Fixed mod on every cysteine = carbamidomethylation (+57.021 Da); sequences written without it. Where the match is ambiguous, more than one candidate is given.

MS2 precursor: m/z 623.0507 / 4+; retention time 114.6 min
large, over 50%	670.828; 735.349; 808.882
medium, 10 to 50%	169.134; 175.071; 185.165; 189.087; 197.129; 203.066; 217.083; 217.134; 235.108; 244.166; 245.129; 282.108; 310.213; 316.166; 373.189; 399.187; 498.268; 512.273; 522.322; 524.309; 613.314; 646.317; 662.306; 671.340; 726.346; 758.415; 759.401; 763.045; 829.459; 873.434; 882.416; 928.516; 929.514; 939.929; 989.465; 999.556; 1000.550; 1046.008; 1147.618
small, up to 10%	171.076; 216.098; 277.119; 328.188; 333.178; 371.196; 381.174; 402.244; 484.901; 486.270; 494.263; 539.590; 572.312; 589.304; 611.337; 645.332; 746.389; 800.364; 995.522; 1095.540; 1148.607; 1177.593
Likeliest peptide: DSPVLVDFFEDTESYRKQADK 0.99
Modifications: none; Theoretical neutral mass: 2488.1758 Da; Precursor error: -0.8 ppm; Intensity explained: 62%; Bond coverage: 12 of 20; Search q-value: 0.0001; Protein match: Histidine-rich glycoprotein (EGK_11809, G7MJ28); Residues: 140-160; Protein's organism: Macaca mulatta; Order not shown by the fragments: D1-S2, T12-E13, S14-Q18, A19-K21
Fragment assignments: y3 = 333.18, y8 = 995.52, y8++ = 498.27, y10++ = 613.31, y11++ = 670.83, y12++ = 735.35, y13++ = 808.88, y13+++ = 539.59, y14++ = 882.42, y15++ = 939.93, y16++ = 989.47, y17++ = 1046.01, y18++ = 1095.54, y19+++ = 763.05, b2 = 203.07, b4 = 399.19, b5 = 512.27, b6 = 611.34, b8 = 873.43, y12-H2O++ = 726.35, y13-NH3++ = 800.36, b3-H2O = 282.11, b4-H2O = 381.17, b5-H2O = 494.26, a2 = 175.07, internal PV-CO = 169.13, internal DT-CO = 189.09, internal PV = 197.13, internal DT = 217.08, internal FE = 277.12, internal PVL = 310.21, internal LVD = 328.19, internal PVLVD = 524.31

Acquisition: Sample origin: Macaca mulatta. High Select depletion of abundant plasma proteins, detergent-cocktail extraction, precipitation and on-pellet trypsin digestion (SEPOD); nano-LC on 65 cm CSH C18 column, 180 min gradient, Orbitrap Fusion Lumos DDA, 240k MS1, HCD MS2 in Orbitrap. The sample: material: depleted plasma; health: cortical injury of primary motor cortex; time: 14 days after injury (before second infusion). Digest: trypsin. Data were collected with HCD fragmentation on Orbitrap Fusion Lumos.